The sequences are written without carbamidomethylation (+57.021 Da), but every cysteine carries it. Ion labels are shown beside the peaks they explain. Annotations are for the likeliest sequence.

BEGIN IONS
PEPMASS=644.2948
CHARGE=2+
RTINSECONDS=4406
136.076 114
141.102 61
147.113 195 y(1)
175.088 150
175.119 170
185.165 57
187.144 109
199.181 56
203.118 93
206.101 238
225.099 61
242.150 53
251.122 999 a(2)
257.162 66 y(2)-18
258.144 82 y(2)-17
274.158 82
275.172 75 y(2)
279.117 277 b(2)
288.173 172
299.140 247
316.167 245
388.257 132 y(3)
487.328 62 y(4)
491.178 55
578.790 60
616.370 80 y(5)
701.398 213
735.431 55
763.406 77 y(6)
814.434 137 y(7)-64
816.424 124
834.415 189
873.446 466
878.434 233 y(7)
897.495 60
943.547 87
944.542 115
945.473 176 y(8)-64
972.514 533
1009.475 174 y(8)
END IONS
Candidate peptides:
* MFMN(deam)M(ox)EVLQK, 99%
Modified residues: deamidation on N4 and oxidation on M5
Bonds covered: 8 of 9
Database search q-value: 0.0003
Order taken from the database: M1-F2

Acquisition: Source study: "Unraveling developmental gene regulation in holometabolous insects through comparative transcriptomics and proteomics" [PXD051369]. Sample species: Bombyx mori. Experimental condition: material: whole animal; time: pupa, day 3 post-pupation; stage: pupa. enzyme=trypsin. Acquisition: HCD on Orbitrap Exploris 480.